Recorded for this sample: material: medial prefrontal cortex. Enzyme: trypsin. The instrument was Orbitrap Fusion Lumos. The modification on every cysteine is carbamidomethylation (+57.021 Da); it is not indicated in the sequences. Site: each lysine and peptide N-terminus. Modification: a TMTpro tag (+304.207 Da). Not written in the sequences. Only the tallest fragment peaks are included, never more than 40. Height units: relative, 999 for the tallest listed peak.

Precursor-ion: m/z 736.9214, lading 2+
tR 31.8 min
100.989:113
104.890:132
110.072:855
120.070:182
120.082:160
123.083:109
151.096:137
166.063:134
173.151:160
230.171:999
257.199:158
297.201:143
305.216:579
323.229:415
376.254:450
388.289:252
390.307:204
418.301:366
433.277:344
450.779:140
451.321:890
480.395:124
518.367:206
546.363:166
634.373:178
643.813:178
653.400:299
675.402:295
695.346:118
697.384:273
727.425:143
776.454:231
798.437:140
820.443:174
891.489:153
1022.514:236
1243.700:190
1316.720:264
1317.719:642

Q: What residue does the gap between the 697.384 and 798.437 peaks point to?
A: Gap 101.053: threonine (T), residue mass 101.048.

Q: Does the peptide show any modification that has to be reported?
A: The answer is no.

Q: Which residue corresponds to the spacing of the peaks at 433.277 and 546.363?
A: Gap of 113.086 observed, consistent with residue mass 113.084 for leucine or isoleucine (L/I).

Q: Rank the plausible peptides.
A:
1. AGLETMDK (confident, 98%)

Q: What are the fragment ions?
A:
305.216  cleaved tag
376.254  b1
433.277  b2
451.321  y1
518.367  a3
546.363  b3
675.402  b4
697.384  y3
776.454  b5
798.437  y4
1022.514  b7